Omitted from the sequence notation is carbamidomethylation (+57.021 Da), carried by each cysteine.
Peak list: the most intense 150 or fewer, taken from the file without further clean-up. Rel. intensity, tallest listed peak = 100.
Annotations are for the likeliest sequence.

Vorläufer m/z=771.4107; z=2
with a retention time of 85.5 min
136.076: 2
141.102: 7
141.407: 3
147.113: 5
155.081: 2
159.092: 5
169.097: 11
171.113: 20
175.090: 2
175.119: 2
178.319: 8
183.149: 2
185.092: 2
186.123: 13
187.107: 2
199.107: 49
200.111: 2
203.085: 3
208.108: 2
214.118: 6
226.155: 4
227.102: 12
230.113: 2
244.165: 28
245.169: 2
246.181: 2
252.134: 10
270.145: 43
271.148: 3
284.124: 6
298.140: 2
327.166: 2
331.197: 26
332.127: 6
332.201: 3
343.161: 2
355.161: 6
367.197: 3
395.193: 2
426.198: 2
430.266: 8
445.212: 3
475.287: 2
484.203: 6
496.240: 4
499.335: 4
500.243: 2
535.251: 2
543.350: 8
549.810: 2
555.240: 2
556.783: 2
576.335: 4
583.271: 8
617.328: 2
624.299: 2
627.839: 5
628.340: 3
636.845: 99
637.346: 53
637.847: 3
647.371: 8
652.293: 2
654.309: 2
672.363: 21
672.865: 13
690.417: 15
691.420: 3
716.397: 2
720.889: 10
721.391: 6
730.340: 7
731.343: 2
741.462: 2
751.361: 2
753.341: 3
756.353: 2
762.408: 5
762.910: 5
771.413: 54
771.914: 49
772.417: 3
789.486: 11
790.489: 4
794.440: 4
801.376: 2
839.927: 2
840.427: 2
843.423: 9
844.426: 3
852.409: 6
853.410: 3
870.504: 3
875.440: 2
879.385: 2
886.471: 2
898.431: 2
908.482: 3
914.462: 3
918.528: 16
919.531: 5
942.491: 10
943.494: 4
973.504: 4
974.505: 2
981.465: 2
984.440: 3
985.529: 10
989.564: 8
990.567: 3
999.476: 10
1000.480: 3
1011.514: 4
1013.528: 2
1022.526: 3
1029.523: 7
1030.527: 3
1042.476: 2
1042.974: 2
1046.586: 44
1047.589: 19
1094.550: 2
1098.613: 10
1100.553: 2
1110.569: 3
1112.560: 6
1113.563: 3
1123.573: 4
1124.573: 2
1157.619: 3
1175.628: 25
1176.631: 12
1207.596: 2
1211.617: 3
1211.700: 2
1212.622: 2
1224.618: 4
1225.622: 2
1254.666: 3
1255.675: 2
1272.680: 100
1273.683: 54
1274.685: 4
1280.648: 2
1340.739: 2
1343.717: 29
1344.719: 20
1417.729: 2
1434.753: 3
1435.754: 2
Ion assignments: 141.102 is int(PA-CO), 147.113 is y(1), 169.097 is int(PA), 171.113 is a(2), 185.092 is int(SP), 187.107 is int(VS), 199.107 is b(2), 200.111 is b(2) M+1, 226.155 is y(2)-H2O, 227.102 is int(PE), 244.165 is y(2), 245.169 is y(2) M+1, 252.134 is b(3)-H2O, 270.145 is b(3), 271.148 is b(3) M+1, 284.124 is int(PEG), 298.140 is int(APE), 331.197 is y(3), 332.201 is y(3) M+1, 355.161 is int(APEG), 367.197 is b(4), 395.193 is int(PAPE), 430.266 is y(4), 484.203 is int(PEGAE), 496.240 is b(5), 535.251 is b(6)-H2O, 543.350 is y(5), 583.271 is int(PEGAEV), 624.299 is b(7), 627.839 is y(12)-H2O 2+, 628.340 is y(12)-H2O 2+ M+1, 636.845 is y(12) 2+, 637.346 is y(12) 2+ M+1, 637.847 is y(12) 2+ M+2, 672.363 is y(13) 2+, 672.865 is y(13) 2+ M+1, 690.417 is y(6), 691.420 is y(6) M+1, 720.889 is y(14) 2+, 721.391 is y(14) 2+ M+1, 753.341 is b(8), 762.408 is parent-H2O 2+, 762.910 is parent-H2O 2+ M+1, 771.413 is parent 2+, 771.914 is parent 2+ M+1, 772.417 is parent 2+ M+2, 789.486 is y(7), 790.489 is y(7) M+1, 852.409 is b(9), 853.410 is b(9) M+1, 918.528 is y(8), 919.531 is y(8) M+1, 981.465 is b(10)-H2O, 989.564 is y(9), 990.567 is y(9) M+1, 999.476 is b(10), 1000.480 is b(10) M+1, 1046.586 is y(10), 1047.589 is y(10) M+1, 1094.550 is b(11)-H2O, 1112.560 is b(11), 1113.563 is b(11) M+1, 1157.619 is y(11)-H2O, 1175.628 is y(11), 1176.631 is y(11) M+1, 1254.666 is y(12)-H2O, 1255.675 is y(12)-H2O M+1, 1272.680 is y(12), 1273.683 is y(12) M+1, 1274.685 is y(12) M+2, 1280.648 is b(13)-H2O, 1343.717 is y(13), 1344.719 is y(13) M+1
Potential peptides:
* TPAPEGAEVFIVSPK - 90%
Precursor neutral mass: 1540.807 Da
Another precursor seems to contribute: WTNINGIGNHDLAPGEIATHSEAINGQVR, 4+, precursor 771.89. Ions: 175.119 is y(1), 886.471 is y(8), 973.504 is y(9), 1110.569 is y(10), 1211.617 is y(11)

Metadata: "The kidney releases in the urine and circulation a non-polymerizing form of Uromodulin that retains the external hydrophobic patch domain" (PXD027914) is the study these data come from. Sample details: organism: Homo sapiens; method: Orbitrap Fusion Lumos, trypsin digest, EThcD. Proteolytic enzyme: trypsin. Fragmented by HCD.